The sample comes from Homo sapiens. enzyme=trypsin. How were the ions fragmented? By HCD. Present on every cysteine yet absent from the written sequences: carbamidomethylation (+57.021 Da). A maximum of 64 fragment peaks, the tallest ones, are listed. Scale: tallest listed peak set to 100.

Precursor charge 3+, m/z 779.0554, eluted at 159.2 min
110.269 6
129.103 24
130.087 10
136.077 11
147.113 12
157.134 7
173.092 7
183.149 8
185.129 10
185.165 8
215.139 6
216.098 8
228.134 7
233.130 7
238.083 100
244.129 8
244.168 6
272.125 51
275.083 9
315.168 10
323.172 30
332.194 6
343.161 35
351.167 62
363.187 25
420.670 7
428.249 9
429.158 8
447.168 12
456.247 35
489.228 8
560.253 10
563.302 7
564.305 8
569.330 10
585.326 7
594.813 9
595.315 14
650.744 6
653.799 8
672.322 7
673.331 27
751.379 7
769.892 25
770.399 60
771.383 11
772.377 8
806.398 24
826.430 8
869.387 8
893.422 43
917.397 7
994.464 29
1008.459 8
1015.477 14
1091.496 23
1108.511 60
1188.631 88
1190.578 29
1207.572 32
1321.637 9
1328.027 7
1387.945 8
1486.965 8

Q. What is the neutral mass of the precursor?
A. Result 2334.144 Da; calc: (m/z − 1.00728) × 3.

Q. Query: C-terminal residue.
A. The residue is lysine (K).

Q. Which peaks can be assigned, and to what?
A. 147.113 is y(1) +K, 363.187 is y(3) +TD, 563.302 is y(5) +SL, 806.398 is y(7) +NE, 893.422 is y(8) +S, 994.464 is y(9) +T, 1108.511 is y(10) +N, 1207.572 is y(11) +V, 272.125 is b(3) +GDV, 343.161 is b(4) +A, 456.247 is b(5) +L, 569.330 is b(6) +L, 1015.477 is b(10), 129.103 is y(1)-H2O, 130.087 is y(1)-NH3, 173.092 is y(3)-H2O++, 489.228 is y(9)-NH3++, 1091.496 is y(10)-NH3, 244.129 is a(3), 315.168 is a(4), 428.249 is a(5), 447.168 is int. NCTA

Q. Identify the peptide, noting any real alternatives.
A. GDVALLNCTAIVNTSNESLTDK 99%

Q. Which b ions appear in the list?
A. b3, b4, b5, b6 and b10.

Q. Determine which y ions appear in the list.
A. y1, y3, y5, y7, y8, y9, y10 and y11.

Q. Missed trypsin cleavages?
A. No missed cleavages.

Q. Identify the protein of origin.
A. Ganglioside-induced differentiation-associated protein 2 (GDAP2, Q9NXN4), residues 61 to 82.